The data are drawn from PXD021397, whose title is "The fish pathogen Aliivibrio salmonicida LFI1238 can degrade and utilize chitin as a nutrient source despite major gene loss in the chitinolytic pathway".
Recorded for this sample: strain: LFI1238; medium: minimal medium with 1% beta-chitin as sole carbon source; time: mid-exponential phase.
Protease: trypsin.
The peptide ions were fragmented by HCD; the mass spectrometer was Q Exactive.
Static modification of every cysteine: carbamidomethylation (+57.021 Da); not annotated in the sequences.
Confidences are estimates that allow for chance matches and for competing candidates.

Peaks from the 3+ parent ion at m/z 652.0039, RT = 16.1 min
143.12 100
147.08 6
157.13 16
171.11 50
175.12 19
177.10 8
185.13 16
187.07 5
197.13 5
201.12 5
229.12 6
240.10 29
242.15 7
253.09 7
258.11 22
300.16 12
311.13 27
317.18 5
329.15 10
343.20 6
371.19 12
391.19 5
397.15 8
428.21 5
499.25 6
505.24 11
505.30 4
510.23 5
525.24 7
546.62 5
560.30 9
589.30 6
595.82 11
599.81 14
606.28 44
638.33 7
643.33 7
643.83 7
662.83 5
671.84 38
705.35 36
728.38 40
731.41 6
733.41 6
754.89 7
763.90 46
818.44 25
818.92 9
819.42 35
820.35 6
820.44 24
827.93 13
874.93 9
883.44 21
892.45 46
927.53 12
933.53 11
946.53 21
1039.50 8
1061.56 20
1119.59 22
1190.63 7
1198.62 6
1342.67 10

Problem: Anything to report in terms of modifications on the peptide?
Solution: No, none.

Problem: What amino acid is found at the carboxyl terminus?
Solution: Arginine, symbol R.

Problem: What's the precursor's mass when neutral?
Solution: 1952.990 Da = 3 × (m/z − 1.00728).

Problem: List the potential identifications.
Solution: {"AVEQALGSHDKLVTNSER": "99%"}

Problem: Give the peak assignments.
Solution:
- a2, 143.12
- internal-AL-CO, 157.13
- b2, 171.11
- y1, 175.12
- internal-AL, 185.13
- internal-VT, 201.12
- internal-VE, 229.12
- internal-EQ-H2O, 240.10
- internal-ALG, 242.15
- internal-HD, 253.09
- internal-EQ, 258.11
- b3, 300.16
- internal-EQA-H2O, 311.13
- internal-EQA, 329.15
- y3, 391.19
- internal-GSHD, 397.15
- b4, 428.21
- b5, 499.25
- y4, 505.24
- y10++, 599.81
- y5, 606.28
- y11++, 643.33
- y11++ isotope, 643.83
- y12-H2O++, 662.83
- y12++, 671.84
- y6, 705.35
- y13++, 728.38
- y14-H2O++, 754.89
- y14++, 763.90
- y7, 818.44
- y15-H2O++, 818.92
- y15-NH3++, 819.42
- y15++, 827.93
- y16-H2O++, 883.44
- y16++, 892.45
- y8, 946.53
- y9, 1061.56
- y10, 1198.62
- y12, 1342.67

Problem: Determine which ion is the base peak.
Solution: m/z 143.12 is due to a2, that is, the first 2 residues (AV), charge 1+, minus CO.

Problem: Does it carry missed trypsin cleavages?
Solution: Number missed: 1, directly after K11.